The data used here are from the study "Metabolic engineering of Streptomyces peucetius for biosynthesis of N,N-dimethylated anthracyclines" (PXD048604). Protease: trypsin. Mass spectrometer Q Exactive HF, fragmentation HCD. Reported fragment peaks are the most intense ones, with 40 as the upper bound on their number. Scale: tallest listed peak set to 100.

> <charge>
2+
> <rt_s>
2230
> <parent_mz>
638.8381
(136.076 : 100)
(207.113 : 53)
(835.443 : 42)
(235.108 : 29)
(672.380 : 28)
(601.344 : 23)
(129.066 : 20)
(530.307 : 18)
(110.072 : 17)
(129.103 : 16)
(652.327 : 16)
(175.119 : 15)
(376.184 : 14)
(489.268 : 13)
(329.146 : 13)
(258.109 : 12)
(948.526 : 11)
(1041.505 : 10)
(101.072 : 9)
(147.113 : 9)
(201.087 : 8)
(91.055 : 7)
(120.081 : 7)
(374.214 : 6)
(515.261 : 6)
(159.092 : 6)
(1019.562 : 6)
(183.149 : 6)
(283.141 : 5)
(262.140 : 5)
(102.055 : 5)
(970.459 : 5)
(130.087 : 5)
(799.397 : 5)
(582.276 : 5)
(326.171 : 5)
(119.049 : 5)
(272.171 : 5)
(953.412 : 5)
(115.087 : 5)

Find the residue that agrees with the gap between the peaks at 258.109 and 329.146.
Between the peaks lies a gap of 71.037, matching alanine (A), for which the residue mass is 71.037.

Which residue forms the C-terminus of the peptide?
G, glycine.

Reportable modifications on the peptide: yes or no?
No, nothing to report.

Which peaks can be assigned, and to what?
mz,ion
101.072,a2
102.055,imm. E
129.066,b2
136.076,imm. Y
201.087,AE internal
207.113,YA-28 internal
235.108,YA internal
258.109,b3
329.146,b4
374.214,y4
530.307,y6
601.344,y7
672.380,y8
835.443,y9
948.526,y10
1019.562,y11

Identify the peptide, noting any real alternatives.
GAEALYAAGVAARG
Match probability: 99%

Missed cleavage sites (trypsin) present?
Cleavage was missed after R13, for a total of 1.

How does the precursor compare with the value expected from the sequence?
Since the calculated m/z is 638.8359, the error works out to +3.5 ppm.

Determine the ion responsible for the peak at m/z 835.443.
The ion y9 accounts for m/z 835.443: the last 9 residues (YAAGVAARG), charge 1+.

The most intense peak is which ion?
The peak at m/z 136.076 comes from imm. Y, that is, the immonium ion of tyrosine.